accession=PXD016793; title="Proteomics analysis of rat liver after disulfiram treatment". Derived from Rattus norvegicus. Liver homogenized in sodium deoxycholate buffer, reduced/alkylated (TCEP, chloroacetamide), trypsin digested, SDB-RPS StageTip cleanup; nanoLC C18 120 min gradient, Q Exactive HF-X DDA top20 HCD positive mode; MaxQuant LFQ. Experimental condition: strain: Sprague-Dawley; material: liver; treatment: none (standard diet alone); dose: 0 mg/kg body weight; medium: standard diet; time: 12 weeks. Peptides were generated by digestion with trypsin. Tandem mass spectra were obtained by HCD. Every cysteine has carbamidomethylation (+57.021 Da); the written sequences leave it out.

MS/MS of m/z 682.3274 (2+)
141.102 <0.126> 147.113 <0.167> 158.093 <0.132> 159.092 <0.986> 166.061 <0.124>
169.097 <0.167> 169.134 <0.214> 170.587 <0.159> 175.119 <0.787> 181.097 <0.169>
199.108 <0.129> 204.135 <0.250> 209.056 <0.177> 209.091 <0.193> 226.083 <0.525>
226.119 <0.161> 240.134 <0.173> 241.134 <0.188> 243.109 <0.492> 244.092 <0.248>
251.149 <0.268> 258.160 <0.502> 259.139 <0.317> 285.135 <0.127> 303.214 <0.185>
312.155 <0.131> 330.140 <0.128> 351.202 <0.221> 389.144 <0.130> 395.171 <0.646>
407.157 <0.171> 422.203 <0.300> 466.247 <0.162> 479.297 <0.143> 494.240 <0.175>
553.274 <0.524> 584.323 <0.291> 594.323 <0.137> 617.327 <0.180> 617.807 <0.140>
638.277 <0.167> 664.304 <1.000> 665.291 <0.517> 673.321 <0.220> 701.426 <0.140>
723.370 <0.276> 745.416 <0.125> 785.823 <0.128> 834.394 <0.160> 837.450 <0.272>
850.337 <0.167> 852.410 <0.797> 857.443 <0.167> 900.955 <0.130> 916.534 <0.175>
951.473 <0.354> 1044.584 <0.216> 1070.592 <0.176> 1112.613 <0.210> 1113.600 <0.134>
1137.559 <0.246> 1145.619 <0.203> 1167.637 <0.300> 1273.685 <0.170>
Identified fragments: 147.113 y1 | 204.135 y2 | 351.202 y3 | 479.297 y4 | 594.323 y5 | 723.370 y6 | 852.410 y7 | 951.473 y8 | 1137.559 y9 | 617.807 y10^2 | 834.394 y7-18 | 209.091 b2-18 | 395.171 b3-18 | 494.240 b4-18 | 199.108 a2 | 673.321 precursor-18^2 | 159.092 immonium W
Likeliest peptide: EPWVEEDKFGK, very high
Modifications: none
Error: -3.9 ppm
Share of listed intensity explained: 31%
Bonds covered: 10 of 10
Source protein: 4-hydroxyphenylpyruvate dioxygenase (Hpd, P32755)
Position in protein: 120-130
Observed mass: 1362.640 Da